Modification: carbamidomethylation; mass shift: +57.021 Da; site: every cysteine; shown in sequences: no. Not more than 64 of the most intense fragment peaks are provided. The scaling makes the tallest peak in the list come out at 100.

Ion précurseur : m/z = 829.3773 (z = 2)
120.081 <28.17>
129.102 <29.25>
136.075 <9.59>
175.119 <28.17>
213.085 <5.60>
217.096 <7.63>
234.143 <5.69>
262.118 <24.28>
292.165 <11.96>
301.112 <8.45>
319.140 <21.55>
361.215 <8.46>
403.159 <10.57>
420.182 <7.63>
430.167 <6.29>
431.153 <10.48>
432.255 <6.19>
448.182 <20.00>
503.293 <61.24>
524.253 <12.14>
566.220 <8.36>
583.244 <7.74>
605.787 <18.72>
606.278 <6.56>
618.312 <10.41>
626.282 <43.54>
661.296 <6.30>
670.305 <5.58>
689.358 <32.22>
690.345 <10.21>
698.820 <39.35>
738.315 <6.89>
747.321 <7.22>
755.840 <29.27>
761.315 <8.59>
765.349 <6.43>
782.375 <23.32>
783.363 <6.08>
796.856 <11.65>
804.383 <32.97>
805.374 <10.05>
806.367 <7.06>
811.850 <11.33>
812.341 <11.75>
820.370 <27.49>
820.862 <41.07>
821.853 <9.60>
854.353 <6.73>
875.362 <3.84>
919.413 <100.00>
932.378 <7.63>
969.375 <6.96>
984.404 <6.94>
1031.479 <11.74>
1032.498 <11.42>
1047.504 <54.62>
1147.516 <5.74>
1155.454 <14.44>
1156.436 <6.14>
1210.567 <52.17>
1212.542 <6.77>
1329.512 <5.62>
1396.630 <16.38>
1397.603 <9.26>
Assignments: {"120.081": "imm. F", "136.075": "imm. Y", "175.119": "y1", "262.118": "b2", "292.165": "int(YK)", "301.112": "int(NGE)", "319.140": "b3", "361.215": "y3", "430.167": "b4-H2O", "431.153": "b4-NH3", "432.255": "y4", "448.182": "b4", "503.293": "y5", "524.253": "y10^2+", "605.787": "y11^2+", "618.312": "y6", "661.296": "y12-H2O^2+", "670.305": "y12^2+", "689.358": "y7", "698.820": "y13^2+", "747.321": "y14-NH3^2+", "755.840": "y14^2+", "804.383": "y8", "820.370": "precursor-H2O^2+", "820.862": "precursor-NH3^2+", "919.413": "y9", "1047.504": "y10", "1155.454": "b10", "1210.567": "y11", "1396.630": "y13"}
Peptide matches:
* FNGEYKDDADAASVR (prob. 99%)
PTMs: none; Error: +1.2 ppm; Matched intensity: 68%; From protein: Ig-like domain-containing protein (A0A7M7GIZ4); Organism: Nasonia vitripennis; Precursor neutral mass: 1656.740 Da

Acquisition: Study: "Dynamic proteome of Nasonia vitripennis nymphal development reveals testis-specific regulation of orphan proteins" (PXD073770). Species: Nasonia vitripennis. The protease here was trypsin. Data acquired on Q Exactive HF.